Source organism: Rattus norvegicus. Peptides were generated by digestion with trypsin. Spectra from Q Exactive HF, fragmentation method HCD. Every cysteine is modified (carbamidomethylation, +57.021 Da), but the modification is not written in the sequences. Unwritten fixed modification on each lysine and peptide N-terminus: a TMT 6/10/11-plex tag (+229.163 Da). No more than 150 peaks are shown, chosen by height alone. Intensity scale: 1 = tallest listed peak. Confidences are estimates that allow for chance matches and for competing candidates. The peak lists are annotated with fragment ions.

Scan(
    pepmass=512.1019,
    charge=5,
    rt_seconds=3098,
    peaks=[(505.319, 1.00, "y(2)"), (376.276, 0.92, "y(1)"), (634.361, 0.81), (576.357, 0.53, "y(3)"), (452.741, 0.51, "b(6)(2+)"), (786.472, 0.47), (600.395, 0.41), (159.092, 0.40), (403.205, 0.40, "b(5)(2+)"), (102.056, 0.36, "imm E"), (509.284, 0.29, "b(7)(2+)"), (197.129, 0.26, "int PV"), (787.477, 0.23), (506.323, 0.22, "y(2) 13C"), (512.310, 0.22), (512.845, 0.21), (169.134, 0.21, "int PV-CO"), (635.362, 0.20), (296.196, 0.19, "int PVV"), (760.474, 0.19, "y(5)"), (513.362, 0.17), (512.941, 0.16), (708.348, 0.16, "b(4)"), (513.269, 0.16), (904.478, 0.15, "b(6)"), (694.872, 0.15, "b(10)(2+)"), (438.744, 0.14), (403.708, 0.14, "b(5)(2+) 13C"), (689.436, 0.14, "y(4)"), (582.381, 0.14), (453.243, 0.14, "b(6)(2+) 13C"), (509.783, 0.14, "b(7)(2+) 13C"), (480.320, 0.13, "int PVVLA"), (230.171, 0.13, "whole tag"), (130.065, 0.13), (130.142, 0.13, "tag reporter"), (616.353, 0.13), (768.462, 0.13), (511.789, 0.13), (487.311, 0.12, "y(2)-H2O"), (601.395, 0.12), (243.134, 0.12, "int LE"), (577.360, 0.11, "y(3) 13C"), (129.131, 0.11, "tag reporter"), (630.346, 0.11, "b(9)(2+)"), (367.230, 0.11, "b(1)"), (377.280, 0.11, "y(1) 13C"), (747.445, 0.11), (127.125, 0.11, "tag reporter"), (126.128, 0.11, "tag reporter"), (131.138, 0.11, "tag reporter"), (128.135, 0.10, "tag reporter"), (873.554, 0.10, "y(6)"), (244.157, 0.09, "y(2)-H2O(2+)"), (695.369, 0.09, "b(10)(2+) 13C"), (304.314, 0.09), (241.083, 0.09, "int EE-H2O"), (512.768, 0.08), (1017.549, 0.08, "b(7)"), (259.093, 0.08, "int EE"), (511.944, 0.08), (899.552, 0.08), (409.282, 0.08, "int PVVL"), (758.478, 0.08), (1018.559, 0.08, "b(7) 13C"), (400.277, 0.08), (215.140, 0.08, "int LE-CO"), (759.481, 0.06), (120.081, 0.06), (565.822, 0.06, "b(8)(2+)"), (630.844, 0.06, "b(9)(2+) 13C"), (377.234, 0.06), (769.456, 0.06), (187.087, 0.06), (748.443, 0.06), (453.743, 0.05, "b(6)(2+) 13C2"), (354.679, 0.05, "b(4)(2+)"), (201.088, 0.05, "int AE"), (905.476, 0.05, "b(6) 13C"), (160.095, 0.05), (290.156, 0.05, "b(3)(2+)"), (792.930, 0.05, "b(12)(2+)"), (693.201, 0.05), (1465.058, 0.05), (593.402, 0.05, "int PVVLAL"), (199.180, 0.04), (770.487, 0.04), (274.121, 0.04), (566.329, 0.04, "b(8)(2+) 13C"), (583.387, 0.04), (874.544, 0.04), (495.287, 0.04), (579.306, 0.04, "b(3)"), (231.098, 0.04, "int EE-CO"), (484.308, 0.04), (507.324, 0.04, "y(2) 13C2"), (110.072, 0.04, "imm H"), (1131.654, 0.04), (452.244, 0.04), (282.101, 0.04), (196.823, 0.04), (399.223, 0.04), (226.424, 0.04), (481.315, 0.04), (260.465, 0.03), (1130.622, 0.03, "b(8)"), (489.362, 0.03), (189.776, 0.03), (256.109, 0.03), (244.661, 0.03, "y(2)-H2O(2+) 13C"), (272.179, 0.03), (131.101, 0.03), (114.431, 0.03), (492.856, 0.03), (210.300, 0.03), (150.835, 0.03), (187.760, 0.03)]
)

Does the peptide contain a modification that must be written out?
No modification to report.

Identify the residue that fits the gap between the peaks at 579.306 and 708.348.
The peaks are 129.042 apart, matching glutamate (E) with residue mass 129.043.

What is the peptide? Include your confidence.
HPDEPVLLEEPVVLALAEK (99%)
Probable co-eluting peptide: GLLSWIEEK, charge 3, m/z 511.64; its peaks: b(2) 400.277, b(3) 513.362, b(4) 600.395, y(3) 634.361, y(4) 747.445, b(5) 786.472, b(6) 899.552